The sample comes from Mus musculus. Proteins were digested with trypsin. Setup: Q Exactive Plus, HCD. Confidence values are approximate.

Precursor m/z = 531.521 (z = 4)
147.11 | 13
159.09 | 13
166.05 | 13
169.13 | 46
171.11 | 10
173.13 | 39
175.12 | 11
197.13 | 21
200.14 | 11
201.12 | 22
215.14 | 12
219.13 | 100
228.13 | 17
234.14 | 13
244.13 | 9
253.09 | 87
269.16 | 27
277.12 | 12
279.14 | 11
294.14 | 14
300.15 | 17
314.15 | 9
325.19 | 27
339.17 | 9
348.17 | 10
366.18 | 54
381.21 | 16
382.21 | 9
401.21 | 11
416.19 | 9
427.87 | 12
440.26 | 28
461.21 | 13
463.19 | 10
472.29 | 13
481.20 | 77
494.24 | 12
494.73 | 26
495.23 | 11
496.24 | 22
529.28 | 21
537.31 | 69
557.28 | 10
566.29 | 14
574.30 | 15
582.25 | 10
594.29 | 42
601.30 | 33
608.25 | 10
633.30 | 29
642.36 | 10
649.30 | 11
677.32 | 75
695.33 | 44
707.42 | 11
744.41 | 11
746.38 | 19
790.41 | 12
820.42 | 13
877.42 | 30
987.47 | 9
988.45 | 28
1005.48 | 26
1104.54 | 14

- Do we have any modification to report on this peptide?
  No, none.

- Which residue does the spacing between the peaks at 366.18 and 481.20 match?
  The distance between the peaks is 115.02, which fits the residue mass of aspartate (D), 115.03.

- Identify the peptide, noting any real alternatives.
  DHIDITINPVQMLHDFSK
Assignment confidence: very strong, 99%
Other contenders: nothing close

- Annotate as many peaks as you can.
  y1 147.11
int PV-CO 169.13
int PV 197.13
int IN-CO 200.14
int IT 215.14
int IN 228.13
y2 234.14
b2 253.09
int INP 325.19
b6-H2O^2 339.17
b6^2 348.17
b3 366.18
y3 381.21
y10^3 401.21
b4-H2O 463.19
b4 481.20
y8-H2O^2 494.24
y8-NH3^2 494.73
y4 496.24
a5 566.29
b5 594.29
y10^2 601.30
y5 633.30
b6-H2O 677.32
b6 695.33
y6 746.38
b7-H2O 790.41
y7 877.42
y8-H2O 987.47
y8-NH3 988.45
y8 1005.48
y9 1104.54

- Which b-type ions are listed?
  b2, b3, b4, b5 and b6.